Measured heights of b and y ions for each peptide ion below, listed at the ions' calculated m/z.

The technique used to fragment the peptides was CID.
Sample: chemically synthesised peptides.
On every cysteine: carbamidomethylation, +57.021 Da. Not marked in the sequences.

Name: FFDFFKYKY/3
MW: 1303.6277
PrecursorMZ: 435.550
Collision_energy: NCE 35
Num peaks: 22
182.0812 127 y(1)
237.1234 4 y(3)++
295.1441 119 b(2)
301.1708 10 y(4)++
310.1761 11 y(2)
374.7050 23 y(5)++
410.1711 71 b(3)
416.7050 5 b(6)++
448.2393 120 y(6)++
473.2395 49 y(3)
498.2367 52 b(7)++
505.7527 999 y(7)++
557.2394 18 b(4)
562.2842 18 b(8)++
579.2869 949 y(8)++
601.3344 26 y(4)
704.3079 6 b(5)
748.4028 40 y(5)
832.4028 1 b(6)
895.4713 14 y(6)
995.4662 5 b(7)
1010.4982 1 y(7)

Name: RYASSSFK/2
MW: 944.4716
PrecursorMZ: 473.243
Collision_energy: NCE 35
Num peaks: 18
147.1128 205 y(1)
239.6241 9 b(4)++
278.1423 21 y(5)++
283.1401 24 b(5)++
294.1812 183 y(2)
320.1717 23 b(2)
381.2133 120 y(3)
391.2088 163 b(3)
395.1925 412 y(7)++
400.1903 119 b(7)++
468.2453 29 y(4)
478.2408 38 b(4)
555.2773 55 y(5)
565.2729 107 b(5)
626.3144 75 y(6)
652.3049 495 b(6)
789.3777 251 y(7)
799.3734 999 b(7)

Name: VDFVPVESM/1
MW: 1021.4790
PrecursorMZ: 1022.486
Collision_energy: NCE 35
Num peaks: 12
362.1711 19 b(3)
366.1329 16 y(3)
461.2395 16 b(4)
465.2014 3 y(4)
558.2922 28 b(5)
562.2542 999 y(5)
657.3607 64 b(6)
661.3225 47 y(6)
786.4033 179 b(7)
808.3909 29 y(7)
873.4352 99 b(8)
923.4179 1 y(8)

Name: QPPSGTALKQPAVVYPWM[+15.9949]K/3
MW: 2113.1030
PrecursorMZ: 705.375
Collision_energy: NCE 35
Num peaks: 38
226.1186 3 b(2)
289.1438 5 y(4)++
294.1482 13 y(2)
323.1714 2 b(3)
370.6754 47 y(5)++
410.2034 3 b(4)
420.2097 52 y(6)++
440.7480 32 b(9)++
467.2249 8 b(5)
469.7439 100 y(7)++
480.2275 43 y(3)
504.7773 7 b(10)++
505.2624 10 y(8)++
553.7888 999 y(9)++
577.2803 622 y(4)
617.8181 181 y(10)++
638.3564 46 b(13)++
639.3097 18 b(7)
681.8655 189 y(11)++
687.8906 239 b(14)++
738.4076 80 y(12)++
740.3436 859 y(5)
752.3937 44 b(8)
773.9261 119 y(13)++
839.4120 854 y(6)
852.9608 40 y(15)++
880.4887 40 b(9)
896.4767 29 y(16)++
910.9883 160 b(17)++
938.4804 521 y(7)
984.5060 34 b(18)++
993.5295 72 y(18)++
1008.5472 10 b(10)
1009.5176 98 y(8)
1106.5703 445 y(9)
1234.6289 36 y(10)
1275.7056 3 b(13)
1537.8373 4 b(15)

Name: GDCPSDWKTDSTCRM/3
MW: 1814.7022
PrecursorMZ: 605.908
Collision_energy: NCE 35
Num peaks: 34
173.0557 7 b(2)
284.1225 7 y(4)++
306.1594 7 y(2)
327.6385 14 y(5)++
333.0863 195 b(3)
385.1520 6 y(6)++
430.1391 11 b(4)
435.6758 21 y(7)++
466.1901 35 y(3)
473.6898 13 b(8)++
499.7233 53 y(8)++
517.1711 23 b(5)
524.2136 36 b(9)++
567.2378 50 y(4)
581.7271 69 b(10)++
592.7630 171 y(9)++
625.2432 36 b(11)++
632.1981 40 b(6)
650.2764 45 y(10)++
654.2698 89 y(5)
675.7670 23 b(12)++
693.7925 76 y(11)++
742.3188 999 y(12)++
769.2968 54 y(6)
818.2774 30 b(7)
822.3342 240 y(13)++
833.8328 29 b(14)++
870.3444 43 y(7)
946.3723 14 b(8)
998.4394 5 y(8)
1047.4200 15 b(9)
1162.4470 1 b(10)
1184.5187 4 y(9)
1249.4790 1 b(11)

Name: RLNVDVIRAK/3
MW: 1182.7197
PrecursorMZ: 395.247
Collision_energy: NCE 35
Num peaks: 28
147.1128 36 y(1)
192.6213 2 b(3)++
218.1499 16 y(2)
242.1555 15 b(4)++
244.1712 69 y(4)++
270.1924 45 b(2)
293.7054 999 y(5)++
299.6690 62 b(5)++
349.2032 12 b(6)++
351.2189 105 y(6)++
374.2510 192 y(3)
384.2354 347 b(3)
400.7531 12 y(7)++
405.7452 1 b(7)++
457.7745 6 y(8)++
483.3038 346 b(4)
483.7958 346 b(8)++
487.3351 531 y(4)
514.3166 17 y(9)++
519.3143 143 b(9)++
586.4035 259 y(5)
598.3307 700 b(5)
697.3992 74 b(6)
701.4304 105 y(6)
800.4988 2 y(7)
810.4832 3 b(7)
914.5418 1 y(8)
1027.6259 1 y(9)

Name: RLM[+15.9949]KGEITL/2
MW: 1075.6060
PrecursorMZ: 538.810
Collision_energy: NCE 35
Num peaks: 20
233.1496 513 y(2)
270.1924 72 b(2)
273.1650 9 b(4)++
301.6758 20 b(5)++
346.2336 51 y(3)
366.1971 111 b(6)++
404.2177 17 y(7)++
417.2278 691 b(3)
422.7391 877 b(7)++
460.7597 27 y(8)++
473.2629 999 b(8)++
475.2762 32 y(4)
545.3228 153 b(4)
602.3443 85 b(5)
660.3926 66 y(6)
731.3868 441 b(6)
807.4280 10 y(7)
844.4709 951 b(7)
920.5121 27 y(8)
945.5186 35 b(8)

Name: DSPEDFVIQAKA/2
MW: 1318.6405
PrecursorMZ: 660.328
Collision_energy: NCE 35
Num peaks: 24
203.0663 14 b(2)
218.1499 9 y(2)
289.1870 13 y(3)
300.1190 212 b(3)
315.2027 4 y(6)++
417.2456 31 y(4)
429.1616 9 b(4)
446.2504 15 y(8)++
510.7717 44 y(9)++
530.3297 48 y(5)
544.1885 55 b(5)
559.2980 540 y(10)++
615.8037 999 b(11)++
691.2570 27 b(6)
776.4665 29 y(7)
790.3254 44 b(7)
891.4935 22 y(8)
903.4094 42 b(8)
1020.5360 389 y(9)
1031.4680 34 b(9)
1102.5051 81 b(10)
1117.5887 77 y(10)
1204.6208 1 y(11)
1230.6001 4 b(11)

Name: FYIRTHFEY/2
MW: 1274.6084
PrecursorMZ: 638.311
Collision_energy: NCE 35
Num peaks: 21
182.0812 7 y(1)
311.1237 53 y(2)
311.1390 53 b(2)
341.1896 1 b(5)++
409.7190 62 b(6)++
424.2231 6 b(3)
458.1922 36 y(3)
483.2456 240 y(7)++
483.2532 240 b(7)++
547.7745 999 b(8)++
564.7773 18 y(8)++
580.3242 42 b(4)
595.2511 22 y(4)
681.3719 29 b(5)
696.2988 29 y(5)
818.4308 277 b(6)
852.3999 59 y(6)
965.4839 240 y(7)
965.4992 240 b(7)
1094.5417 12 b(8)
1128.5472 6 y(8)

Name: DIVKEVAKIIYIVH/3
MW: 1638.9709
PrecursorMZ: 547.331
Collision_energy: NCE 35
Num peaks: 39
156.0768 83 y(1)
228.6445 41 b(4)++
229.1183 199 b(2)
255.1452 132 y(2)
266.1499 7 y(4)++
293.1658 2 b(5)++
322.6920 12 y(5)++
328.1867 74 b(3)
368.2292 71 y(3)
378.2185 7 b(7)++
379.2340 90 y(6)++
442.2660 36 b(8)++
443.2815 97 y(7)++
456.2816 54 b(4)
478.8000 57 y(8)++
498.8080 225 b(9)++
528.3342 200 y(9)++
531.2925 656 y(4)
555.3501 41 b(10)++
585.3243 80 b(5)
592.8555 162 y(10)++
636.8817 70 b(11)++
644.3766 670 y(5)
656.9030 300 y(11)++
684.3926 155 b(6)
693.4238 75 b(12)++
706.4372 999 y(12)++
742.9580 141 b(13)++
755.4298 290 b(7)
757.4607 351 y(6)
883.5247 256 b(8)
885.5557 73 y(7)
956.5928 12 y(8)
996.6088 44 b(9)
1055.6611 7 y(9)
1109.6929 11 b(10)
1184.7037 8 y(10)
1272.7562 6 b(11)
1385.8402 2 b(12)

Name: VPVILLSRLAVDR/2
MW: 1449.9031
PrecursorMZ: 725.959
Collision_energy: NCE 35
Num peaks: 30
197.1284 1 b(2)
290.1459 24 y(2)
296.1969 44 b(3)
365.2219 5 y(6)++
389.2143 34 y(3)
408.7379 16 y(7)++
409.2809 65 b(4)
439.7947 20 b(8)++
460.2514 61 y(4)
465.2800 15 y(8)++
496.3368 6 b(9)++
522.3650 76 b(5)
531.8553 17 b(10)++
573.3355 130 y(5)
578.3641 40 y(10)++
581.3895 6 b(11)++
627.8983 28 y(11)++
635.4490 29 b(6)
676.4246 187 y(12)++
816.4686 12 y(7)
878.5822 94 b(8)
929.5527 11 y(8)
991.6663 44 b(9)
1042.6367 21 y(9)
1062.7034 100 b(10)
1155.7208 6 y(10)
1161.7719 91 b(11)
1254.7892 3 y(11)
1276.7987 999 b(12)
1351.8420 1 y(12)

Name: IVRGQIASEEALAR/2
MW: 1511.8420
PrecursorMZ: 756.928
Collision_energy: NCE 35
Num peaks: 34
213.1598 3 b(2)
246.1561 30 y(2)
359.2401 36 y(3)
369.2609 164 b(3)
388.2009 6 y(7)++
413.2507 47 b(8)++
426.2823 64 b(4)
430.2773 568 y(4)
477.7720 30 b(9)++
480.2614 9 y(9)++
542.2933 108 b(10)++
554.3409 117 b(5)
559.3198 470 y(5)
572.8015 12 y(11)++
577.8118 82 b(11)++
634.3539 35 b(12)++
650.8521 246 y(12)++
667.4250 155 b(6)
669.8724 11 b(13)++
688.3624 95 y(6)
700.3862 112 y(13)++
738.4621 261 b(7)
775.3945 323 y(7)
825.4941 113 b(8)
846.4316 691 y(8)
954.5367 537 b(9)
959.5156 420 y(9)
1083.5793 705 b(10)
1087.5742 136 y(10)
1144.5957 999 y(11)
1154.6165 336 b(11)
1267.7004 241 b(12)
1300.6968 4 y(12)
1338.7375 386 b(13)

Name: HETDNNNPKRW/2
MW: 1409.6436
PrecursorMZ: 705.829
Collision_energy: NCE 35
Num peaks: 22
205.0972 11 y(1)
267.1088 722 b(2)
350.6981 8 y(5)++
361.1983 384 y(2)
368.1565 103 b(3)
483.1834 497 b(4)
489.2932 38 y(3)
522.2545 25 y(8)++
572.7783 225 y(9)++
586.3460 999 y(4)
597.2263 89 b(5)
603.7842 436 b(10)++
637.2996 320 y(10)++
700.3889 55 y(5)
814.4318 67 y(6)
825.3122 354 b(7)
922.3649 50 b(8)
928.4748 808 y(7)
1043.5017 162 y(8)
1050.4600 239 b(9)
1144.5494 944 y(9)
1273.5920 210 y(10)